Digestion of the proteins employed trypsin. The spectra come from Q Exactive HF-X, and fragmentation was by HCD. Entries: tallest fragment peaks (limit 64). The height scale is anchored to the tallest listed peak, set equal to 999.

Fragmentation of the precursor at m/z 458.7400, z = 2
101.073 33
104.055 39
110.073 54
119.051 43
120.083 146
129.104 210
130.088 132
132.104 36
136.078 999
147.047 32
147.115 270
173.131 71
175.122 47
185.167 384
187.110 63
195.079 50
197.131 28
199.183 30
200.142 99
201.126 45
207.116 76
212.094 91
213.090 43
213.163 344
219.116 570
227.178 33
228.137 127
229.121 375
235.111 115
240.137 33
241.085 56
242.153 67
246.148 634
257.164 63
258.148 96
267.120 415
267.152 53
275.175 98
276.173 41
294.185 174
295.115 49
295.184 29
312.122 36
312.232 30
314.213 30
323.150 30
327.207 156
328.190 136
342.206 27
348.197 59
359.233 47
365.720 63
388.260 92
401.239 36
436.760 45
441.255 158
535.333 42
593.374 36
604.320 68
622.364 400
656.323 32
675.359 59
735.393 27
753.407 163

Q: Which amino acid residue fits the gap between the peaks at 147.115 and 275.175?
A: The residue mass of glutamine (Q) is 128.059, which matches the gap of 128.060.

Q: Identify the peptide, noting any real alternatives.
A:
#1 YMSFLQK: 99%

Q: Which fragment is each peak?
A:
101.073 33 imm. Q
104.055 39 imm. M
110.073 54 ?
119.051 43 ?
120.083 146 imm. F
129.104 210 y1-H2O
130.088 132 y1-NH3
132.104 36 ?
136.078 999 imm. Y
147.047 32 ?
147.115 270 y1
173.131 71 ?
175.122 47 ?
185.167 384 ?
187.110 63 ?
195.079 50 ?
197.131 28 ?
199.183 30 ?
200.142 99 ?
201.126 45 ?
207.116 76 ?
212.094 91 ?
213.090 43 ?
213.163 344 ?
219.116 570 ?
227.178 33 ?
228.137 127 ?
229.121 375 ?
235.111 115 ?
240.137 33 ?
241.085 56 ?
242.153 67 ?
246.148 634 ?
257.164 63 y2-H2O
258.148 96 y2-NH3
267.120 415 a2
267.152 53 ?
275.175 98 y2
276.173 41 ?
294.185 174 ?
295.115 49 b2
295.184 29 ?
312.122 36 ?
312.232 30 ?
314.213 30 ?
323.150 30 ?
327.207 156 ?
328.190 136 ?
342.206 27 ?
348.197 59 internal SFL
359.233 47 ?
365.720 63 ?
388.260 92 y3
401.239 36 ?
436.760 45 ?
441.255 158 ?
535.333 42 y4
593.374 36 ?
604.320 68 ?
622.364 400 y5
656.323 32 ?
675.359 59 ?
735.393 27 y6-H2O
753.407 163 y6